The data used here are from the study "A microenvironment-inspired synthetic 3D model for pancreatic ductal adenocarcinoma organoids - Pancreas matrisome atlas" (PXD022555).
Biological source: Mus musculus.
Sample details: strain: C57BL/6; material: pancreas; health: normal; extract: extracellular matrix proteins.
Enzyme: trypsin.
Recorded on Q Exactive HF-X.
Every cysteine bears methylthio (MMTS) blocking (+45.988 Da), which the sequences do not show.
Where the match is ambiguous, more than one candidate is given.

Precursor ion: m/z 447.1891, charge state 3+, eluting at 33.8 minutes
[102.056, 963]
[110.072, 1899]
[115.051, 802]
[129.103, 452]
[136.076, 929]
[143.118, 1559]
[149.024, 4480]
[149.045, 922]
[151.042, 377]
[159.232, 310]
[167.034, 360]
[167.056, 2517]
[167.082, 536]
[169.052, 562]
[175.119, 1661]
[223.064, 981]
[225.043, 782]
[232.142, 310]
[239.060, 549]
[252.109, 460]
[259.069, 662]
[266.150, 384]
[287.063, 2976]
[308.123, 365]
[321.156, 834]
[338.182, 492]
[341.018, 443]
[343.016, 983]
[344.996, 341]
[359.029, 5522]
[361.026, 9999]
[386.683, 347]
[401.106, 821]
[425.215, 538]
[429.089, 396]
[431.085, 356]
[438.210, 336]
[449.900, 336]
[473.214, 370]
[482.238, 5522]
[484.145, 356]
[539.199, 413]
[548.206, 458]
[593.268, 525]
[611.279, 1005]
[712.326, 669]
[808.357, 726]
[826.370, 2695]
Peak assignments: 175.119: y1; 338.182: y2; 425.215: y3; 482.238: y4; 611.279: y5; 712.326: y6; 826.370: y7; 115.051: b2; 321.156: y2-NH3; 593.268: y5-H2O; 808.357: y7-H2O; 473.214: y8-H2O²⁺; 548.206: y9-NH3²⁺; 308.123: internal-GSY; 401.106: internal-CHN; 102.056: immonium E; 110.072: immonium H; 136.076: immonium Y
Candidates: {"GGICHNTEGSYR": "99%"}
PTMs: only the fixed ones; Bonds covered: 8 of 11; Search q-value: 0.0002; From protein: Fibrillin-1 (Fbn1, Q61554); Order not fixed by the main ion series: I3-H5